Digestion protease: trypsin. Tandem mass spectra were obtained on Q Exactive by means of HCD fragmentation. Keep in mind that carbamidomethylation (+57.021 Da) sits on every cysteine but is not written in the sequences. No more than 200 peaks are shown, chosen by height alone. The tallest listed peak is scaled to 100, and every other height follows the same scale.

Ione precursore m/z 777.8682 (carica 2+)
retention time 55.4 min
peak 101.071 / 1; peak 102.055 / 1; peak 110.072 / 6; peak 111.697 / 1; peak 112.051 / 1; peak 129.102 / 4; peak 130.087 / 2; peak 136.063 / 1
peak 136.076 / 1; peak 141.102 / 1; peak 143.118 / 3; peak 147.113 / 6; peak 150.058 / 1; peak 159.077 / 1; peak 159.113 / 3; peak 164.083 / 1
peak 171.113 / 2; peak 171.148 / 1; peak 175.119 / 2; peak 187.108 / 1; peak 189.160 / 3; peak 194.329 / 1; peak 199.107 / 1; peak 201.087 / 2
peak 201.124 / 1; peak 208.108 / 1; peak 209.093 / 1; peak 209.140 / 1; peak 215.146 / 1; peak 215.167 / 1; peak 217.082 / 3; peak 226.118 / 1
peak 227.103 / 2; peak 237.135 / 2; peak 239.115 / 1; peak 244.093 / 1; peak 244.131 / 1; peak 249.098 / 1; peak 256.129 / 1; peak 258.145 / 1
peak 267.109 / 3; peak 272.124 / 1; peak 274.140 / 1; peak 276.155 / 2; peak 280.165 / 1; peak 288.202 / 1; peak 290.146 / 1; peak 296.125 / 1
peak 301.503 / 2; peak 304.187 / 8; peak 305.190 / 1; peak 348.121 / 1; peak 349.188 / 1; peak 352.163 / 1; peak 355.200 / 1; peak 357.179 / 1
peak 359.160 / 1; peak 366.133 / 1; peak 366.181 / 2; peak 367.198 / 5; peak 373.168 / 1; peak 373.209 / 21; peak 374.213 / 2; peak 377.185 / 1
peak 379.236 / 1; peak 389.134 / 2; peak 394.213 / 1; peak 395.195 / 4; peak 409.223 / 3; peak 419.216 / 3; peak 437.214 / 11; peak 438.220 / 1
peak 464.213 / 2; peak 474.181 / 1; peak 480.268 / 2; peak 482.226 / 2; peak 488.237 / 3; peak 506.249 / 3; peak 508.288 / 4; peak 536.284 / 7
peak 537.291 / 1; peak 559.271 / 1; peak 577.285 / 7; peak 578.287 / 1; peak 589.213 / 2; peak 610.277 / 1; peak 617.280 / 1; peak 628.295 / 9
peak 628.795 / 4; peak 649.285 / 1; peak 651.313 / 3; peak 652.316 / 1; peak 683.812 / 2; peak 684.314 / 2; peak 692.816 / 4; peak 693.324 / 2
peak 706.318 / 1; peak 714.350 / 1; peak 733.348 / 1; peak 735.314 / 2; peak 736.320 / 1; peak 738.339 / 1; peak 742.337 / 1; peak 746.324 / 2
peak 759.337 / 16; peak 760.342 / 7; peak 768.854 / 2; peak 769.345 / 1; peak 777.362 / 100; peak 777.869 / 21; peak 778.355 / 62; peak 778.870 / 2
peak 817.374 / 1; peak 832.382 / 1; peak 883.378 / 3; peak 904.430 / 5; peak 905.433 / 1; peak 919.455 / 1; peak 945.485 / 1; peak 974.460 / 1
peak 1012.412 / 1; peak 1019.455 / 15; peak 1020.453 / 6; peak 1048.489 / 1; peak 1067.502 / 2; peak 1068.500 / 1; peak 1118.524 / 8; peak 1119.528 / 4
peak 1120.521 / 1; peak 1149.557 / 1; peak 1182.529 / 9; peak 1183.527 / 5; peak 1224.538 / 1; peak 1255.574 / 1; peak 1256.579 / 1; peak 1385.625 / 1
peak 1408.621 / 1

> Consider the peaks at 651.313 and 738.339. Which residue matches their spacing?
Peak-to-peak difference 87.026; matches serine (S), residue mass 87.032.

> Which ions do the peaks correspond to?
102.055 Imm-E | 110.072 Imm-H | 129.102 y1-18 | 130.087 y1-17 | 143.118 a2 | 147.113 y1 | 171.113 b2 | 199.107 internal PE-28 | 201.124 internal SL | 209.093 internal PE-18 | 209.140 internal HV-28 | 227.103 internal PE | 237.135 internal HV | 239.115 internal EH-28 | 249.098 internal EH-18 | 258.145 y2-18 | 267.109 internal EH | 276.155 y2 | 352.163 internal HVN[+0.9840] | 355.200 y3-18 | 366.181 internal VEH | 373.209 y3 | 374.213 y3 iso1 | 409.223 a4 | 437.214 b4 | 438.220 b4 iso1 | 488.237 y4 | 508.288 a5 | 536.284 b5 | 537.291 b5 iso1 | 617.280 y5 | 628.295 y11(2+) | 628.795 y11(2+) iso1 | 651.313 b6 | 652.316 b6 iso1 | 683.812 y12-18(2+) | 684.314 y12-18(2+) iso1 | 692.816 y12(2+) | 693.324 y12(2+) iso1 | 733.348 y13-18(2+) | 738.339 b7 | 777.869 prec(2+) | 904.430 y8 | 905.433 y8 iso1 | 1019.455 y9 | 1020.453 y9 iso1 | 1067.502 b10 | 1068.500 b10 iso1 | 1118.524 y10 | 1119.528 y10 iso1 | 1120.521 y10 iso2 | 1182.529 b11 | 1183.527 b11 iso1 | 1255.574 y11 | 1256.579 y11 iso1 | 1408.621 b13

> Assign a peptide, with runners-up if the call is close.
AVEHVN[+0.9840]SSLEDPEK
How sure: very high, 99%